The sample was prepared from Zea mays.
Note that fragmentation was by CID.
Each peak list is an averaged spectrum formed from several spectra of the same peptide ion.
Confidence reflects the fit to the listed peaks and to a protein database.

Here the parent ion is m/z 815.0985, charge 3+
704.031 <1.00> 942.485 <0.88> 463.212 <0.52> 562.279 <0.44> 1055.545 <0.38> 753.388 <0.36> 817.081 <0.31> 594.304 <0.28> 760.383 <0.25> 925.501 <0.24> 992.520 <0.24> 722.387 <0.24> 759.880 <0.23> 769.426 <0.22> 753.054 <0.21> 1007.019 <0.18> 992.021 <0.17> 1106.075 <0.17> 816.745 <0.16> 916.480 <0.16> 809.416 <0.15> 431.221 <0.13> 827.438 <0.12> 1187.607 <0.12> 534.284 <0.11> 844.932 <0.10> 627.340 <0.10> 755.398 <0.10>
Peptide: VSFPPVQAVPSFPSSFPHLFAGK
P(correct): 90%
PTMs: none | Formula: C119H171N27O29 | Theoretical neutral mass: 2442.2736 Da | Matched intensity: 54% | Residues whose order the peaks leave open: V1-S2, P5-V6, P10-F12, P13-F16, P17-K23
Assigned peaks:
b4	431.22
y11++	594.30
b6	627.34
y20+++	704.03
y21+++	753.05
y21+++ iso1	753.39
b7	755.40
y14++	759.88
y14++ iso1	760.38
y7	769.43
y15++	809.42
y16++	844.93
b9	925.50
y19++	1007.02
y20++	1055.55
y11	1187.61